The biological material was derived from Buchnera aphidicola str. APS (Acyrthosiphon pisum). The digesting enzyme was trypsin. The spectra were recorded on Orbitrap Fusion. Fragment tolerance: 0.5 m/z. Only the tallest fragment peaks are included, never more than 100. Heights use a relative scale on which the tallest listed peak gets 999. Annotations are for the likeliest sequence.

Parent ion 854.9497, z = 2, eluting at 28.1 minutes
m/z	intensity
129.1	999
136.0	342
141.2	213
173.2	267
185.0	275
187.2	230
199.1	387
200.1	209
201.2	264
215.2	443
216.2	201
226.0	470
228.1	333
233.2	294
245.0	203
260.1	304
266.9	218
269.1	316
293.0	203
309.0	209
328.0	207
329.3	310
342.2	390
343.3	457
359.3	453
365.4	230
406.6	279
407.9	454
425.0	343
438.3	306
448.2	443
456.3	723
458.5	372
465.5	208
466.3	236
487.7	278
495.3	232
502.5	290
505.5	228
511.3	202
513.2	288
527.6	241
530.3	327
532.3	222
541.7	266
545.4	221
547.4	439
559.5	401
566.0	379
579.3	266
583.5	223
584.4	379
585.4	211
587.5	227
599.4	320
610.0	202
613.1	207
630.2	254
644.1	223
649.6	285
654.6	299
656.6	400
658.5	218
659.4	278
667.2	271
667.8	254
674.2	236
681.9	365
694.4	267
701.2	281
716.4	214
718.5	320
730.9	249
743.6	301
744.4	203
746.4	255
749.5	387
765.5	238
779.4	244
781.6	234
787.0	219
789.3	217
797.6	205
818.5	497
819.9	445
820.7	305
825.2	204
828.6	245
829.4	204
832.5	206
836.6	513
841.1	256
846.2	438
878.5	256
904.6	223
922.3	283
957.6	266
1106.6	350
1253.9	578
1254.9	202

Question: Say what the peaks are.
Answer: y1-H2O 129.1 | Imm-Y 136.0 | a2 187.2 | y2-NH3 201.2 | b2 215.2 | b3 343.3 | b4-H2O 438.3 | y4 448.2 | b4 456.3 | y5 547.4 | y7 781.6 | b8-NH3 797.6 | p-H2O^2 846.2 | y8-NH3 878.5 | y11 1106.6 | y12 1253.9 | y12 M+1 1254.9

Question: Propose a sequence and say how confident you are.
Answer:
* VDKIFGPGNAYVTEAK (99%)

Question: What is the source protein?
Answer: Histidinol dehydrogenase (hisD, P57201), residues 204 to 219.

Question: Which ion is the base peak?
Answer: m/z 129.1 is due to y1-H2O, that is, the last residue (K), charge 1+ after loss of water.

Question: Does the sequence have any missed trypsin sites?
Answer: Uncut after K3; total 1.